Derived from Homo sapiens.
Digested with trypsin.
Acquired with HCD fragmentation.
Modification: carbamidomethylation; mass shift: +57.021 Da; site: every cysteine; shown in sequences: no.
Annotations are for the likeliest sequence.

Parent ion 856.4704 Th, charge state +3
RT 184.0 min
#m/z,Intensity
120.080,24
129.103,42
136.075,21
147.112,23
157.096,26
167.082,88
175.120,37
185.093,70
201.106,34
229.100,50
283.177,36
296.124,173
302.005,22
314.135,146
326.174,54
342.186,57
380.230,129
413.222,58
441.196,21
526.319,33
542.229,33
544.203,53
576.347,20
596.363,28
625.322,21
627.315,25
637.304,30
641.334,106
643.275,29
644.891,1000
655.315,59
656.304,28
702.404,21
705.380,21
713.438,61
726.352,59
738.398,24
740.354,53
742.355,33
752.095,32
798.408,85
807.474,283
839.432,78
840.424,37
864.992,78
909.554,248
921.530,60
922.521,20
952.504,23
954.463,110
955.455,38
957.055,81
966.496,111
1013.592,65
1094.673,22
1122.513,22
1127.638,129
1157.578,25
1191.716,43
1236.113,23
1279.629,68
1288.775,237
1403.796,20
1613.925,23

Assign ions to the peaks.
{"175.120": "y1 +R", "713.438": "y6", "909.554": "y8 +PV", "1094.673": "y10 +GK", "1191.716": "y11 +P", "596.363": "y11++", "1288.775": "y12 +P", "644.891": "y12++", "1403.796": "y13 +D", "702.404": "y13++", "807.474": "y15++ +PI", "864.992": "y16++ +D", "921.530": "y17++ +L", "957.055": "y18++ +A", "1013.592": "y19++ +L", "1127.638": "y21++ +PM", "752.095": "y21+++", "185.093": "b2 +PS", "314.135": "b3 +E", "542.229": "b5 +PM", "655.315": "b6 +L", "726.352": "b7 +A", "839.432": "b8 +L", "954.463": "b9 +D", "1279.629": "b12 +PID", "167.082": "b2-H2O", "296.124": "b3-H2O", "637.304": "b6-H2O", "157.096": "a2", "627.315": "a6", "201.106": "int(PM-CO)", "229.100": "int(PM)", "283.177": "int(PGK)", "326.174": "int(LDP)", "342.186": "int(PML)", "380.230": "int(PPGK)", "413.222": "int(PMLA)", "441.196": "int(DPID)", "641.334": "int(PMLALD)"}

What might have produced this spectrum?
1) PSEPMLALDPIDPPGKPVPLNITR	confident